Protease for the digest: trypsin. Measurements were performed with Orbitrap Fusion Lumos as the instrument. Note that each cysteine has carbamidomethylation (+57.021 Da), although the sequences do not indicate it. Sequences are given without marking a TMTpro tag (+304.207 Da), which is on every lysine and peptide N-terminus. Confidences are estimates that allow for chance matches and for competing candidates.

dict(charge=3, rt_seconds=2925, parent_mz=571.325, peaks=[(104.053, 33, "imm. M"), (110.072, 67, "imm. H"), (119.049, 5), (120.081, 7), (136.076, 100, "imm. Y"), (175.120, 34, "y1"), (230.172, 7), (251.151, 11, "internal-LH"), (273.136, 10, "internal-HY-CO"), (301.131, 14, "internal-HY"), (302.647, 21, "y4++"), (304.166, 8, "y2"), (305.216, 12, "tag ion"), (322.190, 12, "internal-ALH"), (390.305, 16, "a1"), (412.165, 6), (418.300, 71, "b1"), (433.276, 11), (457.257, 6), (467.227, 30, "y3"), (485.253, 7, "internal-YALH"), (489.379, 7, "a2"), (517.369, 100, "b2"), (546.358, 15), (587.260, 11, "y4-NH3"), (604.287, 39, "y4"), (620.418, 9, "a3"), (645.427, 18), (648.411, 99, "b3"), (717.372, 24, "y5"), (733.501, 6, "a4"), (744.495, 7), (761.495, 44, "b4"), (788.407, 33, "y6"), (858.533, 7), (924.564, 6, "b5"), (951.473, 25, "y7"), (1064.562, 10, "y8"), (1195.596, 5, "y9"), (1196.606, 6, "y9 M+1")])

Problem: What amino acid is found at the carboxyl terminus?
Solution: Arginine, written R.

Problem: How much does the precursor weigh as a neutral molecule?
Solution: Take the m/z, subtract 1.00728, multiply what remains by 3, and you get 1710.953 Da.

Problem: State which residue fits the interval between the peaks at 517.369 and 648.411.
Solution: Difference 131.042, in line with methionine (M) (residue mass 131.040).

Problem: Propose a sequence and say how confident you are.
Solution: LVMLYALHYER (almost certain)

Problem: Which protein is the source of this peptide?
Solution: Vacuolar protein sorting-associated protein 45 (Vps45, P97390), residues 387 to 397.

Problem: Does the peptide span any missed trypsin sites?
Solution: Count: 0.

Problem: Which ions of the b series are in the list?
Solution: b1, b2, b3, b4 and b5.

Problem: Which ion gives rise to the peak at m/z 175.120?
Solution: What appears at m/z 175.120 is y1, namely the last residue (R), charge 1+.